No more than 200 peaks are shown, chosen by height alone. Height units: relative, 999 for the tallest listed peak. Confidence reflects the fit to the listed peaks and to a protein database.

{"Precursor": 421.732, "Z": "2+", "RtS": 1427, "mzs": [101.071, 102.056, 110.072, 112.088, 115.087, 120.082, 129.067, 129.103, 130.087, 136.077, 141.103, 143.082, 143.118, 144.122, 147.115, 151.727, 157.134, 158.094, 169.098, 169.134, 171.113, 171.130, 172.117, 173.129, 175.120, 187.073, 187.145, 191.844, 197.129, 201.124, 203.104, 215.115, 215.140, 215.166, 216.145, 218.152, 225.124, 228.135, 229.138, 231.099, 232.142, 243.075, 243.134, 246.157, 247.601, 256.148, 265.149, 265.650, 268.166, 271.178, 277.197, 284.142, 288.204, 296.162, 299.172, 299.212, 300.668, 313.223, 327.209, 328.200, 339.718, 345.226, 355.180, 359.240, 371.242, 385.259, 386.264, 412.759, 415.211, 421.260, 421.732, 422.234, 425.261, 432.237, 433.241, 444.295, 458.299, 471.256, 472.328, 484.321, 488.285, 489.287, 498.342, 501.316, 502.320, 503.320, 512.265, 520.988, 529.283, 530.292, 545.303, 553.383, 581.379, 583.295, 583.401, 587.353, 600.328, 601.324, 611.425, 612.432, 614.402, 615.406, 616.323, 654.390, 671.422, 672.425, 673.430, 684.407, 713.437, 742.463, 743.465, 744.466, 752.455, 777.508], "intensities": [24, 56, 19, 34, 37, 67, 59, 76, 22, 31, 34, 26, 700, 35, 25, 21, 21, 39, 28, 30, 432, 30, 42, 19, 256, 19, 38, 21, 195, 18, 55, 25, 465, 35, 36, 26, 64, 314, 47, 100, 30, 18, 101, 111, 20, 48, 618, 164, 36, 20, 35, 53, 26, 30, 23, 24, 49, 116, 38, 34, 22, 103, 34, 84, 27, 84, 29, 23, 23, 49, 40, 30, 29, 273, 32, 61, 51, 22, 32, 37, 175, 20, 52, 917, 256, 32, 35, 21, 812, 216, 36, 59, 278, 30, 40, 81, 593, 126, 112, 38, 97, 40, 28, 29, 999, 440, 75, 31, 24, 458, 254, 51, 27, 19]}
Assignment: EIAPWAR
P(correct): 95%
Monoisotopic mass: 841.4446 Da
Bonds covered: 5 of 6
Annotation: 265.149 [y4(2+)], 600.328 [y5], 215.140 [a2], 432.237 [y3], 175.120 [y1], 265.650 [y4(2+) isotope], 246.157 [y2], 243.134 [b2], 225.124 [b2-H2O], 102.056 [a1], 300.668 [y5(2+)], 421.732 [prec(2+)], 158.094 [y1-NH3], 216.145 [a2 isotope], 512.265 [y4-NH3], 355.180 [APW internal], 112.088 [R-NH3 immonium], 433.241 [y3 isotope], 422.234 [prec(2+) isotope], 296.162 [b3-H2O], 583.295 [y5-NH3], 415.211 [y3-NH3]

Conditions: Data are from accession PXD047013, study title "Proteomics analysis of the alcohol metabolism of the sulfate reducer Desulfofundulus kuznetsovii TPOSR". Material from Desulfofundulus sp. TPOSR was analysed. Sample conditions: strain: TPOSR (DSM 110707); genome: GCF_011393055.1; material: cells; treatment: lactate (20 mM) as electron donor; time: mid-exponential phase. Digestion enzyme: trypsin. Setup: Orbitrap Exploris 480, HCD.